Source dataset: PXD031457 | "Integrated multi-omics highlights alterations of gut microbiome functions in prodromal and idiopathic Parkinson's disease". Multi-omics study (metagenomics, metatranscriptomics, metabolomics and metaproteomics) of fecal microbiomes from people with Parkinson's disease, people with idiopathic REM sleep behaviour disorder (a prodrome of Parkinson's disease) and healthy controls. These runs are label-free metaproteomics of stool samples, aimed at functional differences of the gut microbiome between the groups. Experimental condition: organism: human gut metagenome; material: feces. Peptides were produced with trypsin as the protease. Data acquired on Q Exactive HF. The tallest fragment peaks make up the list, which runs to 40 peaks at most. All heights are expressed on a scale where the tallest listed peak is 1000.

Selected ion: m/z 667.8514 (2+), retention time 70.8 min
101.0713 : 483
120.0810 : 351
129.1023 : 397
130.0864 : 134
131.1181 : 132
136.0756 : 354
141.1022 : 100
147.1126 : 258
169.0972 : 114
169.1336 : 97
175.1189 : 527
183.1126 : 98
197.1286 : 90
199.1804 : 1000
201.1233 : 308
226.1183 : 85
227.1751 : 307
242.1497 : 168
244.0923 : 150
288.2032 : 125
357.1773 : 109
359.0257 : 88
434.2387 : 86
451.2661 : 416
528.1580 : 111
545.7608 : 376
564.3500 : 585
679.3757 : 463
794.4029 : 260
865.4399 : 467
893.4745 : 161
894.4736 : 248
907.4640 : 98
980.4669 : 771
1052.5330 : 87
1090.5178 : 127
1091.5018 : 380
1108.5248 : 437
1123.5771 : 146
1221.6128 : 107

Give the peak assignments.
101.0713,immonium Q
136.0756,immonium Y
175.1189,y1
199.1804,a2
227.1751,b2
242.1497,LQ internal
244.0923,QD internal
288.2032,y2
357.1773,LQD internal
434.2387,y3-NH3
451.2661,y3
545.7608,y9-H2O++
564.3500,y4
679.3757,y5
794.4029,y6
865.4399,y7
980.4669,y8
1090.5178,y9-H2O
1091.5018,y9-NH3
1108.5248,y9
1221.6128,y10

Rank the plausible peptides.
1. ILQDADDIYIR	very high, 99%

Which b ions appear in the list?
b2.

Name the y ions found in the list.
y1, y2, y3, y4, y5, y6, y7, y8, y9 and y10.

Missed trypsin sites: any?
No missed cleavages.

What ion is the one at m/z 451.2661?
Peak at m/z 451.2661, assigned y3: the last 3 residues (YIR), charge 1+.